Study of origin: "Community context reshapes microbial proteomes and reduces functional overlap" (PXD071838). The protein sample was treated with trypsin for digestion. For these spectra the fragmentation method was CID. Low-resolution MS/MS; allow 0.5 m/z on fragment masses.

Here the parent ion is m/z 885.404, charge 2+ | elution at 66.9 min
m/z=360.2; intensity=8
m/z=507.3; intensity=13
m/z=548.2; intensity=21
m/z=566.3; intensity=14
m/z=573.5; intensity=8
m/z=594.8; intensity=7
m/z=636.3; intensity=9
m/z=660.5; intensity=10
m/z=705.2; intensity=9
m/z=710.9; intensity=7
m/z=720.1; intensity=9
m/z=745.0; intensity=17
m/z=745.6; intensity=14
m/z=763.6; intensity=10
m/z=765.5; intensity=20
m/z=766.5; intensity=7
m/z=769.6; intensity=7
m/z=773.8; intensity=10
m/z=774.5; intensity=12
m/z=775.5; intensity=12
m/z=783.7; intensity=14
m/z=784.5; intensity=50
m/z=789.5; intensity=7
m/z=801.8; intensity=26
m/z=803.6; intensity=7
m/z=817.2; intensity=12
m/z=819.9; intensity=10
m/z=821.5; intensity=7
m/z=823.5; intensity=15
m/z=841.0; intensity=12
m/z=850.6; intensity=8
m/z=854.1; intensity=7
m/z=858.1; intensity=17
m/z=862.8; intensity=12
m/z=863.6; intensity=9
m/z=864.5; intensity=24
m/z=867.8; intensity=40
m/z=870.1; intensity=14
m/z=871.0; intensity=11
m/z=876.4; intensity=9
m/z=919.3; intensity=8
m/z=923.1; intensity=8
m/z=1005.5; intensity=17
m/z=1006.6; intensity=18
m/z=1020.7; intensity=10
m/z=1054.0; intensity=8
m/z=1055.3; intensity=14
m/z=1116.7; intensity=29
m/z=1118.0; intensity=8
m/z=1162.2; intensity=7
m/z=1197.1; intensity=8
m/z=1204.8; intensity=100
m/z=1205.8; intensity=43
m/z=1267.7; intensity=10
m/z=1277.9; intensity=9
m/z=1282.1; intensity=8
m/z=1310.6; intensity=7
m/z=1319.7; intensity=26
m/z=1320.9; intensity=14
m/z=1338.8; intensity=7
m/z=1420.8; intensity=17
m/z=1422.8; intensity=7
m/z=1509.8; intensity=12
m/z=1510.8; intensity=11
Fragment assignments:
360.2,y3 +VNK
507.3,y4 +F
636.3,y5 +E
765.5,y6 +E
864.5,y7 +V
1204.8,y10 +PDQ
1319.7,y11 +D
660.5,y11 2+
1420.8,y12 +T
710.9,y12 2+
784.5,y13 2+ +F
566.3,b5
1005.5,b9
1509.8,b13
548.2,b5-H2O
876.4,precursor-H2O 2+
766.5,y6 M+1
1205.8,y10 M+1
1320.9,y11 M+1
1510.8,b13 M+1
Possible identities:
1) AMFTDPDQVEEFVNK, probability 0.99
Calculated mass: 1768.7978 Da; Share of listed intensity explained: 46%; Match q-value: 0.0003; Precursor neutral mass: 1768.793 Da; Residues the ladder does not order: A1-M2, P6-Q8, N14-K15